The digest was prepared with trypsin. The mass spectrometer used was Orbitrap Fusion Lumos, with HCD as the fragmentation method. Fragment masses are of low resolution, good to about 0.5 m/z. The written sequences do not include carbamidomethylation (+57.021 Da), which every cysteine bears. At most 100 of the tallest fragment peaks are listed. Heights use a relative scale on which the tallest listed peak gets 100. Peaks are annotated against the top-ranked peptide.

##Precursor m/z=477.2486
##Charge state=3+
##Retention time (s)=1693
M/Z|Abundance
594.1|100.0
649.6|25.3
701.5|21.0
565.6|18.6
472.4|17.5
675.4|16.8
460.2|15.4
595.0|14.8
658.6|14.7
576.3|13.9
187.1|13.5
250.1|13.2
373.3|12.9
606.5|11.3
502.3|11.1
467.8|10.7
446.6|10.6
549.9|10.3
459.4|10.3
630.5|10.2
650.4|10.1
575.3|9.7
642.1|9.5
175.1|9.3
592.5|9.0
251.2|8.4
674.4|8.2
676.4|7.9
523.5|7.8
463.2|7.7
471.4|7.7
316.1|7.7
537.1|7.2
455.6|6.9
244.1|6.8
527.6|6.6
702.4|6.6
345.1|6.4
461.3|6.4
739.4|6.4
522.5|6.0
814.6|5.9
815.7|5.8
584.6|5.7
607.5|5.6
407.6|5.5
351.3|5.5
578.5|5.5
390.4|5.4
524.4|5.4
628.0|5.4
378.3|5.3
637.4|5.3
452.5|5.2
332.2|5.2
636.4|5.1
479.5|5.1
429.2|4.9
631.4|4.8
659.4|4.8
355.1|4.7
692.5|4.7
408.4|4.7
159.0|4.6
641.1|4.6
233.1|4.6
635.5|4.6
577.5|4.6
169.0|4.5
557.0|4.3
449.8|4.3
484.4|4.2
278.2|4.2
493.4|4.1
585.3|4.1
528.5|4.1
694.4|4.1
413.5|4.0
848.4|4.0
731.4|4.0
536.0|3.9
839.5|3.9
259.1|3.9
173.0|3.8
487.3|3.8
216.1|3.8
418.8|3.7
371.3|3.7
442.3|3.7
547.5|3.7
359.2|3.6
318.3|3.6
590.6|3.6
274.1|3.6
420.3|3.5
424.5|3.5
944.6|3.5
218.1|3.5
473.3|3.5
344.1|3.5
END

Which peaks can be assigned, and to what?
594.1 y11^2 | 649.6 y12-18^2 | 701.5 y6 | 565.6 y10^2 | 472.4 y8^2 | 658.6 y12^2 | 187.1 y3^2 | 373.3 y3 | 502.3 y4 | 630.5 y5 | 175.1 y1 | 244.1 b3 | 702.4 y6 isotope | 814.6 y7 | 631.4 y5 isotope | 487.3 b6 | 216.1 a3 | 274.1 y2

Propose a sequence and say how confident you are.
1. GGEGGEELAKEVVR [0.99]

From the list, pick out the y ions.
y1, y2, y3, y4, y5, y6, y7, y8, y10, y11 and y12.

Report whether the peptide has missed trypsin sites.
1: after K10.